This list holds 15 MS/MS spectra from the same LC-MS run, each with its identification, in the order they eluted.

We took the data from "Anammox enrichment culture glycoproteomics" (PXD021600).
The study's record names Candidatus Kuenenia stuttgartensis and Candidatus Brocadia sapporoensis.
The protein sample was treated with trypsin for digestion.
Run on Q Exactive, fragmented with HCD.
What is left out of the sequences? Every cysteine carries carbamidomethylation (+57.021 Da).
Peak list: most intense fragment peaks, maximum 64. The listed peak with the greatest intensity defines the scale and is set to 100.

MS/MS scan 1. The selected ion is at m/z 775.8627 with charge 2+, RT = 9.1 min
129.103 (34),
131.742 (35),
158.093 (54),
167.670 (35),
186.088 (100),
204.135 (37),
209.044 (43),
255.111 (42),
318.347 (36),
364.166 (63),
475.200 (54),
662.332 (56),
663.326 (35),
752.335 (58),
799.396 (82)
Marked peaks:
y2 +GK	204.14
y3 +C	364.17
y6 +GIQ	662.33
y7 +H	799.40
b2 +NA	186.09
b8	752.34
y1-H2O	129.10
y4-NH3	475.20
b3-H2O	255.11
a2	158.09
Peptide call: NASEAAHAHGIQCGK (highly likely, 90%)
PTMs: only the fixed ones | Share of listed intensity explained: 76% | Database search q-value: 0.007 | Precursor neutral mass: 1549.711 Da

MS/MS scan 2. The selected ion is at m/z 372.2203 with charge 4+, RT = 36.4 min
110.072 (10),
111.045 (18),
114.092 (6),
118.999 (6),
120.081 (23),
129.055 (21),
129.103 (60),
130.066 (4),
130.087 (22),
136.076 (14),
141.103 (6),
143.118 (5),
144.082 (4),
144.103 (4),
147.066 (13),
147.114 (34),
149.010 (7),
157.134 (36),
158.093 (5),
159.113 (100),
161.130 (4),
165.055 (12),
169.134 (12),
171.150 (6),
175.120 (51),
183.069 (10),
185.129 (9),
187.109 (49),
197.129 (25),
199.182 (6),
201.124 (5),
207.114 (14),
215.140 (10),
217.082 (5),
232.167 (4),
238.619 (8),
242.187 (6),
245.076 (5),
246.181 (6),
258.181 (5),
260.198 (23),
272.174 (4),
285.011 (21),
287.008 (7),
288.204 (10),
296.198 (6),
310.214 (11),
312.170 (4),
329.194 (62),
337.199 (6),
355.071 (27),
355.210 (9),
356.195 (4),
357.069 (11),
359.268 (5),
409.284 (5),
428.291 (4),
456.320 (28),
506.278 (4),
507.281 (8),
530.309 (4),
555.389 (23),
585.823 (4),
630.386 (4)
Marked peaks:
y1 +K	147.11
y2 +V	246.18
y3 +I	359.27
y9^2+	530.31
b2 +AL	185.13
y1-H2O	129.10
y1-NH3	130.09
y10-H2O^2+	585.82
a2	157.13
Peptide call: ALLEDEEAKKIVK (highly likely, 90%)
PTMs: none | Share of listed intensity explained: 19% | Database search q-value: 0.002 | Precursor neutral mass: 1484.852 Da

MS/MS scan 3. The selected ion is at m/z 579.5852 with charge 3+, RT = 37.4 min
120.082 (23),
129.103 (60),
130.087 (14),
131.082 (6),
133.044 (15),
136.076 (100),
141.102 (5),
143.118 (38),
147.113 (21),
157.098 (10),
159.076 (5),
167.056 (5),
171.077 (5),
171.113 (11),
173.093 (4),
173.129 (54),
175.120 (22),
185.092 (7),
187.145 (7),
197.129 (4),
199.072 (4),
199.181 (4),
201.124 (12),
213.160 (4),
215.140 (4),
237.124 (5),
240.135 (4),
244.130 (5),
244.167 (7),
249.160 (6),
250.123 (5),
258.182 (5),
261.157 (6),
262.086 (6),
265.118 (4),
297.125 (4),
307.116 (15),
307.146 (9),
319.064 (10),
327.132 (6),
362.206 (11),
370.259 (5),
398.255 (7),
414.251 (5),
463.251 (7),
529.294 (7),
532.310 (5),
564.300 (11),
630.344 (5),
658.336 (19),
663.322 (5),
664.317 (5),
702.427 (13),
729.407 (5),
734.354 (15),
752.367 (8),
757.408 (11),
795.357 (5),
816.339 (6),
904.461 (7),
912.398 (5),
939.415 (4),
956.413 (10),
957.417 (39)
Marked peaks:
y1 +K	147.11
y2 +N	261.16
y2^2+	131.08
y3 +T	362.21
y4 +T	463.25
y5 +T	564.30
y7 +GM	752.37
y8 +C	912.40
b2 +AV	171.11
y1-H2O	129.10
y1-NH3	130.09
y2-NH3	244.13
y3-NH3^2+	173.09
y7-H2O	734.35
a2	143.12
Imm-C(cam)	133.04
Imm-Y	136.08
Peptide call: AVYTCETCGMTTTNK (almost certain, 99%)
PTMs: only the fixed ones | Share of listed intensity explained: 44% | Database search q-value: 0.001 | Organism: Kuenenia stuttgartiensis | Precursor neutral mass: 1735.734 Da

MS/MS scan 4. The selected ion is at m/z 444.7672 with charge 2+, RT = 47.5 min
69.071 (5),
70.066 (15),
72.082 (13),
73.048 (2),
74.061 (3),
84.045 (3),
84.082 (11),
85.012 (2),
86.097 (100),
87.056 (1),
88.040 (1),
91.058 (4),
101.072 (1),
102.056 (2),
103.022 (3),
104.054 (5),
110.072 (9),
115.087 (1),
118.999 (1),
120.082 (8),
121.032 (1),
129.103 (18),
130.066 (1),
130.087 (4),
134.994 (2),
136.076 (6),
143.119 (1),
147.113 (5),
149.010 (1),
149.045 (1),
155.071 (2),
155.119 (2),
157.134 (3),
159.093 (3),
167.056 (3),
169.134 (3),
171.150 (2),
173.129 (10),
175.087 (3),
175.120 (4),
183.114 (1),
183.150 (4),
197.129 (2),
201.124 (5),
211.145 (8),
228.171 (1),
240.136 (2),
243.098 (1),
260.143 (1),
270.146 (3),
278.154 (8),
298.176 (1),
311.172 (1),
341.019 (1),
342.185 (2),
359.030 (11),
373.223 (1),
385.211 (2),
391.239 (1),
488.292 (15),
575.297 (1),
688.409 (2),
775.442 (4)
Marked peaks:
y1 +K	147.11
y2 +M	278.15
y3 +L	391.24
y4 +P	488.29
y6 +SL	688.41
y7 +S	775.44
b2 +IS	201.12
y1-H2O	129.10
y1-NH3	130.09
y2-H2O	260.14
b2-H2O	183.11
b3-H2O	270.15
a2	173.13
int. LP-CO	183.15
int. LP	211.15
int. SLP	298.18
int. PLM	342.19
int. SSLP	385.21
Imm-P	70.07
Imm-K-NH3	84.08
Imm-L/I	86.10
Imm-M	104.05
Peptide call: ISSLPLMK (almost certain, 99%)
PTMs: none | Share of listed intensity explained: 65% | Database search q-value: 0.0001 | Precursor neutral mass: 887.520 Da

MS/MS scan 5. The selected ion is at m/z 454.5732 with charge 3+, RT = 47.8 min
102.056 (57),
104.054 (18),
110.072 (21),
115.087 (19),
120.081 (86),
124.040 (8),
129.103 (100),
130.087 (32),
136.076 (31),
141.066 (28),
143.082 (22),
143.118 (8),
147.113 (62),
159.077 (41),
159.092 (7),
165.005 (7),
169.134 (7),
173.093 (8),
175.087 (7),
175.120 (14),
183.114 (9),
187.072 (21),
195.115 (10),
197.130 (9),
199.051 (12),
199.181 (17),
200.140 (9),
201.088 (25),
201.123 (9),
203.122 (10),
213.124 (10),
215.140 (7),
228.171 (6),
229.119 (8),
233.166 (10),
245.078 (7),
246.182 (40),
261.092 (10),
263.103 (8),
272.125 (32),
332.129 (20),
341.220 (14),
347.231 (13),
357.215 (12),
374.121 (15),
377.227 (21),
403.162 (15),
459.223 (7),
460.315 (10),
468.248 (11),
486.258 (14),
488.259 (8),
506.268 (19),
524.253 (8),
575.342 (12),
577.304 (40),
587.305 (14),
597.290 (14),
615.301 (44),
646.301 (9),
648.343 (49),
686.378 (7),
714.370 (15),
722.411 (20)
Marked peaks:
y1 +K	147.11
y2 +V	246.18
y3 +M	377.23
y4 +E	506.27
y5 +A	577.30
y6 +A	648.34
b3 +KLD	357.22
b4 +E	486.26
b5 +E	615.30
b6 +V	714.37
y1-H2O	129.10
y1-NH3	130.09
y2-H2O	228.17
y4-H2O	488.26
b4-H2O	468.25
b5-H2O	597.29
a5	587.31
a6	686.38
int. AAE	272.13
int. AEM	332.13
int. DEE	374.12
Imm-E	102.06
Imm-M	104.05
Peptide call: KLDEEVAAEMVK (almost certain, 99%)
PTMs: none | Share of listed intensity explained: 52% | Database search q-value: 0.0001 | Organism: Kuenenia stuttgartiensis | Precursor neutral mass: 1360.698 Da

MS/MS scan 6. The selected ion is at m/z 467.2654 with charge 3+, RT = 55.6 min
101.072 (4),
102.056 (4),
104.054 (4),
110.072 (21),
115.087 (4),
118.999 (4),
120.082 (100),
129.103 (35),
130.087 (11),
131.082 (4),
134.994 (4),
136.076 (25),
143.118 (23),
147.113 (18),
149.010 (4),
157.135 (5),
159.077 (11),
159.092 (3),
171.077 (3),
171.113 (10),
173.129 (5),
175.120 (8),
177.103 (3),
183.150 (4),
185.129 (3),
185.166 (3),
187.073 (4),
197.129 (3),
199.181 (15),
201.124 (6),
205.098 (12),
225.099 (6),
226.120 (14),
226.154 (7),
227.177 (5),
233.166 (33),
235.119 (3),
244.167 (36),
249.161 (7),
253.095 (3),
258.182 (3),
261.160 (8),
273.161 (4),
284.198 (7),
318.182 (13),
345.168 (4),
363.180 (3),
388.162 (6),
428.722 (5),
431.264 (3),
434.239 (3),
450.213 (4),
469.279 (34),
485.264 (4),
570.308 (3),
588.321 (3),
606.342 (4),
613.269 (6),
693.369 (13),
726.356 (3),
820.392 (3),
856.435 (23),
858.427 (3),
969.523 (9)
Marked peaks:
y1 +K	147.11
y2 +P	244.17
y4 +PQ	469.28
y5 +H	606.34
y6 +S	693.37
y7 +Y	856.44
y7^2+	428.72
y8 +I	969.52
y8^2+	485.26
y10^2+ +GL	570.31
b2 +IF	261.16
b3 +G	318.18
b4 +L	431.26
y1-H2O	129.10
y1-NH3	130.09
y2-H2O	226.15
a2	233.17
int. GL-CO	143.12
int. GL	171.11
int. FG-CO	177.10
int. LI-CO	199.18
int. FG	205.10
int. SH	225.10
int. PQ	226.12
int. LI	227.18
int. HP	235.12
int. GLI	284.20
int. HPQ	363.18
int. YSH	388.16
int. SHPQ	450.21
Imm-Q	101.07
Imm-H	110.07
Imm-F	120.08
Imm-Y	136.08
Peptide call: IFGLIYSHPQPK (almost certain, 99%)
PTMs: none | Share of listed intensity explained: 81% | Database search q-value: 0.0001 | Precursor neutral mass: 1398.774 Da

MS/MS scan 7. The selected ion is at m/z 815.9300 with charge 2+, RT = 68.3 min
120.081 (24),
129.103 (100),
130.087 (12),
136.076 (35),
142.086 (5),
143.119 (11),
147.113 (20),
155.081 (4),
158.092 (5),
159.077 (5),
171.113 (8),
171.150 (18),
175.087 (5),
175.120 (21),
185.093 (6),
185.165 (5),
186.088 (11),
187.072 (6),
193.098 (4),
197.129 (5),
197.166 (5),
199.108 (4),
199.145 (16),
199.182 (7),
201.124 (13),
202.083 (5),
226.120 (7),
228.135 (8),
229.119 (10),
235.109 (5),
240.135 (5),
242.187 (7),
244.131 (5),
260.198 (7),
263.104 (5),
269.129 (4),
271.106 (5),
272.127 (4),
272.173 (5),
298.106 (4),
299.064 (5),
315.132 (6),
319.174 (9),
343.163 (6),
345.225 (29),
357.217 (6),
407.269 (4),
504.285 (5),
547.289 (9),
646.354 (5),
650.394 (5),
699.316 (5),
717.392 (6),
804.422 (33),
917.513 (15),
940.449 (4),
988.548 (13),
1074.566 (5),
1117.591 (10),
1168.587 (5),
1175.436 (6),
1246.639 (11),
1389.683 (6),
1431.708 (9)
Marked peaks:
y1 +K	147.11
y2 +L	260.20
y3 +F	407.27
y5 +KD	650.39
y8 +NFY	1074.57
y11 +DAE	1389.68
b2 +LK	242.19
b3 +D	357.22
y1-H2O	129.10
y1-NH3	130.09
y4-H2O	504.29
int. AEN	315.13
Imm-F	120.08
Imm-Y	136.08
Peptide call: LKDAENFYKDFLK (almost certain, 99%)
PTMs: none | Share of listed intensity explained: 37% | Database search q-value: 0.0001 | Organism: Kuenenia stuttgartiensis | Precursor neutral mass: 1629.845 Da

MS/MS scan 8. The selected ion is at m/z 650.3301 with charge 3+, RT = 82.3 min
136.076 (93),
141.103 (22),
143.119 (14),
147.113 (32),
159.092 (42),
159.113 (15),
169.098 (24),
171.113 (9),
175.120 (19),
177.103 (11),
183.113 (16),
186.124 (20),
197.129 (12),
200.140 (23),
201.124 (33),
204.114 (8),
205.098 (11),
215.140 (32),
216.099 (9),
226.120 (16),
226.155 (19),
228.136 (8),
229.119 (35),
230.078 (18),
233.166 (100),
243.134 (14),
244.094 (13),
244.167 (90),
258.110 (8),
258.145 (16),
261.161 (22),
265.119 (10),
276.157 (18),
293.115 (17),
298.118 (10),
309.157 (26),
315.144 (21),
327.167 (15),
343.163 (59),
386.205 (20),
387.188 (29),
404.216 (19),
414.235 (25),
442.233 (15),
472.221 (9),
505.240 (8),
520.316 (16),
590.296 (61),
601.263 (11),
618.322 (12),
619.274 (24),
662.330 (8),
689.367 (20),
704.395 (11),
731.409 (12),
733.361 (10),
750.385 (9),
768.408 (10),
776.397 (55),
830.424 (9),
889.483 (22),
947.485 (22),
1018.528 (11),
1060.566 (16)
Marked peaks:
y1 +K	147.11
y2 +E	276.16
y3 +Q	404.22
y4 +W	590.30
y5 +V	689.37
y6 +S	776.40
y7 +I	889.48
y8 +E	1018.53
b2 +ID	229.12
b3 +N	343.16
b4 +V	442.23
y2-H2O	258.15
y3-H2O	386.21
y3-NH3	387.19
b8-H2O	750.39
a2	201.12
a4	414.24
int. PA-CO	141.10
int. PA	169.10
int. VP	197.13
int. EI-CO	215.14
int. PAG	226.12
int. DN	230.08
int. EI	243.13
int. QE	258.11
int. TY	265.12
int. YE	293.12
int. WQ	315.14
int. PAGT	327.17
int. PAGTYE	619.27
Imm-Y	136.08
Imm-W	159.09
Peptide call: IDNVPAGTYEISVWQEK (almost certain, 99%)
PTMs: none | Share of listed intensity explained: 58% | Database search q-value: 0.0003 | Precursor neutral mass: 1947.968 Da

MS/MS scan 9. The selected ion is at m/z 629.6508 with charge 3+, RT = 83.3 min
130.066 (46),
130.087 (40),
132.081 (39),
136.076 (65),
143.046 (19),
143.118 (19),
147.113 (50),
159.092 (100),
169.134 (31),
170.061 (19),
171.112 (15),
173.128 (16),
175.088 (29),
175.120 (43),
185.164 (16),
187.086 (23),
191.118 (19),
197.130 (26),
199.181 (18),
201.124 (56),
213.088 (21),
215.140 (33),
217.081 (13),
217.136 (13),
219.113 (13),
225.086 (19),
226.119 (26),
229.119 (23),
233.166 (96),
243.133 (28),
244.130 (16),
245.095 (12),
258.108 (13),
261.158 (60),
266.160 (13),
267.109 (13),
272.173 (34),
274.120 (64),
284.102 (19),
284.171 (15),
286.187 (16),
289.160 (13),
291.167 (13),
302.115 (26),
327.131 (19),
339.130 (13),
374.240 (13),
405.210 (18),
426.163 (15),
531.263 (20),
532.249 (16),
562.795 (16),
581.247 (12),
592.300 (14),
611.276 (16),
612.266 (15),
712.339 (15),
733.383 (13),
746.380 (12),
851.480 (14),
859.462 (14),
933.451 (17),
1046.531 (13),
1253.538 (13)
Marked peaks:
y1 +K	147.11
y3 +IN	374.24
y8	933.45
y9 +I	1046.53
y10^2+ +H	592.30
b2 +IF	261.16
y1-NH3	130.09
y2-NH3	244.13
y12-NH3^2+	712.34
a2	233.17
int. WQEH	581.25
Imm-W	159.09
Peptide call: IFWQEHIDDLSEINK (highly likely, 90%)
PTMs: none | Share of listed intensity explained: 28% | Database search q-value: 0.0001 | Organism: Kuenenia stuttgartiensis | Precursor neutral mass: 1885.931 Da

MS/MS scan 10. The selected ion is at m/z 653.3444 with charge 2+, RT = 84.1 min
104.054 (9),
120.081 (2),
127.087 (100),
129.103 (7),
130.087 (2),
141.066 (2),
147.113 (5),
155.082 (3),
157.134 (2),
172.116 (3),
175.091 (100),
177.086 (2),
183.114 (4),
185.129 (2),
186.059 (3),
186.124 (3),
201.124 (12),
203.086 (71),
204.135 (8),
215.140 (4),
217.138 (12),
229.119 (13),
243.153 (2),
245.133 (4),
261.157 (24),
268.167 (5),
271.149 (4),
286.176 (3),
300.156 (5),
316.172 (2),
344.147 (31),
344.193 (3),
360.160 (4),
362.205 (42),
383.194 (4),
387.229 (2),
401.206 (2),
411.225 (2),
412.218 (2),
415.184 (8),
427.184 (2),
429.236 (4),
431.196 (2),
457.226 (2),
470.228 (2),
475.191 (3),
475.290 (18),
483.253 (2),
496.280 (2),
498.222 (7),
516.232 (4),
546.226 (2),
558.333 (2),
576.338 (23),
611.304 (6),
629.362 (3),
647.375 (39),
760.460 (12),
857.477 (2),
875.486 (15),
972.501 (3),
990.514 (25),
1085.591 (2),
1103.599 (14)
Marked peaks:
y1 +K	147.11
y2 +G	204.14
y3 +G	261.16
y4 +T	362.21
y5 +L	475.29
y6 +T	576.34
y7 +A	647.38
y8 +I	760.46
y9 +D	875.49
y10 +D	990.51
y11 +L	1103.60
b2 +AM	203.09
b3 +L	316.17
b4 +D	431.20
b5 +D	546.23
y1-H2O	129.10
y1-NH3	130.09
y2-H2O	186.12
y4-H2O	344.19
y7-H2O	629.36
y9-H2O	857.48
y10-H2O	972.50
y11-H2O	1085.59
a2	175.09
int. IA-CO	157.13
int. IA	185.13
int. LD-CO	201.12
int. TL	215.14
int. ML-CO	217.14
int. LD	229.12
int. ML	245.13
int. IAT-H2O	268.17
int. IAT	286.18
int. DIA	300.16
int. LDD	344.15
int. MLD	360.16
int. DIAT	401.21
int. DDIA	415.18
int. MLDD	475.19
Imm-M	104.05
Peptide call: AMLDDIATLTGGK (almost certain, 99%)
PTMs: none | Share of listed intensity explained: 76% | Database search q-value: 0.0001 | Precursor neutral mass: 1304.674 Da

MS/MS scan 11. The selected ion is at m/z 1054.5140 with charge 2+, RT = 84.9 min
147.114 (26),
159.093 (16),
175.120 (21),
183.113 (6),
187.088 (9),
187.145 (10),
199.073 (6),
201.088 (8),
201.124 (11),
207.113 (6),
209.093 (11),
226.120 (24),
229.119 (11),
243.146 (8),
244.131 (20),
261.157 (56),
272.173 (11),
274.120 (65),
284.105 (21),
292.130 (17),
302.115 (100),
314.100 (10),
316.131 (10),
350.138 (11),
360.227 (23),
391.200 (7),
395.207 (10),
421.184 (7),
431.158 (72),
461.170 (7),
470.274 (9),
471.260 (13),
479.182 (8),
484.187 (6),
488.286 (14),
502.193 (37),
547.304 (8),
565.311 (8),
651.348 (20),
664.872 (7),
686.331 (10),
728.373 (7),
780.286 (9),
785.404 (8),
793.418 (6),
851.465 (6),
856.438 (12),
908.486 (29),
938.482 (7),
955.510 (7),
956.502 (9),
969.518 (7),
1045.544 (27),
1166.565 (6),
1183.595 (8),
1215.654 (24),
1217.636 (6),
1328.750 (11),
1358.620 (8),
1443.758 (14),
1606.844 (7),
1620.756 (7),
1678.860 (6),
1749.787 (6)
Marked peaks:
y1 +K	147.11
y2 +N	261.16
y3 +V	360.23
y4 +Q	488.29
y5 +Y	651.35
y7 +TV	851.47
y8 +G	908.49
y9 +H	1045.54
y11 +GL	1215.65
y12 +I	1328.75
y12^2+	664.87
y13 +D	1443.76
y14 +Y	1606.84
b2 +DW	302.12
b3 +E	431.16
b4 +A	502.19
b6 +YD	780.29
b12	1358.62
b14 +VY	1620.76
y2-H2O	243.15
y2-NH3	244.13
y4-H2O	470.27
y4-NH3	471.26
b2-H2O	284.11
b4-H2O	484.19
a2	274.12
int. TV-H2O	183.11
int. EA	201.09
int. TV	201.12
int. DI	229.12
int. YQ	292.13
int. WE	316.13
int. AYD	350.14
int. VYQ	391.20
int. HGTV	395.21
int. EAYD	479.18
Imm-W	159.09
Peptide call: DWEAYDIGLHGTVYQVNK (almost certain, 99%)
PTMs: none | Share of listed intensity explained: 76% | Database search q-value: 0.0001 | Precursor neutral mass: 2107.013 Da

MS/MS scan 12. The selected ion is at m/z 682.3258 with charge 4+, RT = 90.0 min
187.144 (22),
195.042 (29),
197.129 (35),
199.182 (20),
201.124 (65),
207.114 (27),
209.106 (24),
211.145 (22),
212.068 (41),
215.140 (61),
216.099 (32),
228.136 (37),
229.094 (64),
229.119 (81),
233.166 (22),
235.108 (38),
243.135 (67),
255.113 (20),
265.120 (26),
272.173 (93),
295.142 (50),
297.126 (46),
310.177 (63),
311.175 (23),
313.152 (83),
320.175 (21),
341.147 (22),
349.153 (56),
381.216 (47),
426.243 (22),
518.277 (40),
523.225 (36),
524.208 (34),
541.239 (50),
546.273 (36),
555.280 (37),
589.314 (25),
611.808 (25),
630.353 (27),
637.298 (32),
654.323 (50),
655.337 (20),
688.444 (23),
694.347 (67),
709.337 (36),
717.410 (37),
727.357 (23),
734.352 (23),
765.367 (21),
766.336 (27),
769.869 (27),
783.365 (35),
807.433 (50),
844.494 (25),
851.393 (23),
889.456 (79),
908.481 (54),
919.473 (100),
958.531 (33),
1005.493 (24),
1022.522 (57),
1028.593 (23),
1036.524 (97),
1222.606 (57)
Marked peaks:
y2 +YK	310.18
y3 +A	381.22
y4 +H	518.28
y5 +A	589.31
y6 +K	717.41
y8 +GD	889.46
y9 +F	1036.52
y10 +W	1222.61
y10^2+	611.81
y12^2+ +NM	734.35
y13^2+ +A	769.87
y14^2+ +Y	851.39
b2 +NN	229.09
b5 +PSQ	541.24
b6 +I	654.32
b7 +E	783.37
b2-NH3	212.07
b5-H2O	523.23
b5-NH3	524.21
b6-NH3	637.30
b7-NH3	766.34
int. PSQ-H2O	295.14
int. PSQ	313.15
int. YAN	349.15
int. PSQIE	555.28
Peptide call: NNPSQIELEYANMWFGDKAHAYK (almost certain, 99%)
PTMs: none | Share of listed intensity explained: 44% | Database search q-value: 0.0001 | Organism: Kuenenia stuttgartiensis | Precursor neutral mass: 2725.274 Da

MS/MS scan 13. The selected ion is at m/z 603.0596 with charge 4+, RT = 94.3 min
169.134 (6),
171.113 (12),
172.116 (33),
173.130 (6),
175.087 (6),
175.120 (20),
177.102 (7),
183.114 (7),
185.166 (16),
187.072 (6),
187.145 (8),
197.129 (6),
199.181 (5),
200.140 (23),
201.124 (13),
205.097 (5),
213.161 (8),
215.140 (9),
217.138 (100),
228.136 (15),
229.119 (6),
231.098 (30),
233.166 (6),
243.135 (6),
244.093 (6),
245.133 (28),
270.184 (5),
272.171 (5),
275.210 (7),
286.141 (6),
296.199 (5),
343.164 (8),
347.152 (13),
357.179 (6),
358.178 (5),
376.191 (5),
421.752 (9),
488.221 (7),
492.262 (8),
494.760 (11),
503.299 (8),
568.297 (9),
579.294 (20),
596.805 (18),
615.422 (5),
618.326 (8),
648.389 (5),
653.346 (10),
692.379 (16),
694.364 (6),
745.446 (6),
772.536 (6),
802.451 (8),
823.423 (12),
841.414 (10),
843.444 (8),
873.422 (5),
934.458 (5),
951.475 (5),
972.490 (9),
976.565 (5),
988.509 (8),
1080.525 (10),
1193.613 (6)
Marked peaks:
y2 +KK	275.21
y4 +GC	492.26
y5 +S	579.29
y6 +L	692.38
y7 +M	823.42
y8 +Q	951.48
y9 +E	1080.53
y10 +I	1193.61
b2 +MI	245.13
y8-NH3	934.46
a2	217.14
int. VAD	286.14
int. NEI	357.18
Peptide call: MIVADAKPFNEIEQMLSGCKK (highly likely, 90%)
PTMs: only the fixed ones | Share of listed intensity explained: 33% | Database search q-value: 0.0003 | Precursor neutral mass: 2408.209 Da

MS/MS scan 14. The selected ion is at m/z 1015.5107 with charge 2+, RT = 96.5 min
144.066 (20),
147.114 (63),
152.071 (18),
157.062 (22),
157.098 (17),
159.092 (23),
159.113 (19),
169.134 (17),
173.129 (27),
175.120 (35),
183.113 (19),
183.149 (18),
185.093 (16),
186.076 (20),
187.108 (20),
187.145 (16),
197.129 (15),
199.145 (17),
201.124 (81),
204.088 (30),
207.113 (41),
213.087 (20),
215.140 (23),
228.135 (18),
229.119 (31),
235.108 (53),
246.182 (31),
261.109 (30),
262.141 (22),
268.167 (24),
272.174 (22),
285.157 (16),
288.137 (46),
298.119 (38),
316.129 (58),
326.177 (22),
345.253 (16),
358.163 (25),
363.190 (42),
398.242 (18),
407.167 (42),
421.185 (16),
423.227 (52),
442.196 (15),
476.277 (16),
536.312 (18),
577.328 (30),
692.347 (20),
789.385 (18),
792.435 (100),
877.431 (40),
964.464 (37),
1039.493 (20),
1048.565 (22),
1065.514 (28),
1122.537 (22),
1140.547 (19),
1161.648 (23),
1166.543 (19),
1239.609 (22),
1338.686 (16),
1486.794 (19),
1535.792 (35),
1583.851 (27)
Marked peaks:
y1 +K	147.11
y2 +V	246.18
y3 +V	345.25
y10	1048.57
y11 +I	1161.65
y14 +PLD	1486.79
y15 +P	1583.85
y15^2+	792.44
b2 +EW	316.13
b2-H2O	298.12
b8-H2O	964.46
a2	288.14
int. PPLD	423.23
int. PPLDI	536.31
Imm-W	159.09
Peptide call: EWMPPLDISETGETVVVK (highly likely, 90%)
PTMs: none | Share of listed intensity explained: 32% | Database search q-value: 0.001 | Organism: Kuenenia stuttgartiensis | Precursor neutral mass: 2029.007 Da

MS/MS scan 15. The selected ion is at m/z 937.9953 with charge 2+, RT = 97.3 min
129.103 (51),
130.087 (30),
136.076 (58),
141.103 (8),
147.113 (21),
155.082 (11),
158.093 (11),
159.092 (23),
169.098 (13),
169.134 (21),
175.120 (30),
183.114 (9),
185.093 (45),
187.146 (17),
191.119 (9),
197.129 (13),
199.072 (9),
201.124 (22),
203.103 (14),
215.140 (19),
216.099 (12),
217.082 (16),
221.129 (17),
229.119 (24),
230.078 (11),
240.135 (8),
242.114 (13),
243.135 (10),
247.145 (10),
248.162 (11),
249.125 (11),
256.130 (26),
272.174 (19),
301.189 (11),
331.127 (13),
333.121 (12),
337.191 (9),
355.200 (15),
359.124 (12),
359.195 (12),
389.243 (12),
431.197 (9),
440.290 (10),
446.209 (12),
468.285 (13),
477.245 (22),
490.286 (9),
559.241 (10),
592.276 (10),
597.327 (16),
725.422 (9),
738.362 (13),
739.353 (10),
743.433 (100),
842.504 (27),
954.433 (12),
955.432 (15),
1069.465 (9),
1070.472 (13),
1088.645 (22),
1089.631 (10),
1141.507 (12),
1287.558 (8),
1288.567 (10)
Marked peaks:
y1 +K	147.11
y3 +LE	389.24
y7	743.43
y8 +V	842.50
y10 +FV	1088.65
b2 +LD	229.12
b5 +TND	559.24
y1-H2O	129.10
y1-NH3	130.09
y7-H2O	725.42
a2	201.12
int. PGS	242.11
int. DTN	331.13
int. PGSL	355.20
int. NDE	359.12
int. PGSLL	468.29
int. PGSLLE	597.33
Peptide call: LDTNDEVFVVPGSLLEK (highly likely, 90%)
PTMs: none | Share of listed intensity explained: 37% | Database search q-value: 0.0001 | Precursor neutral mass: 1873.976 Da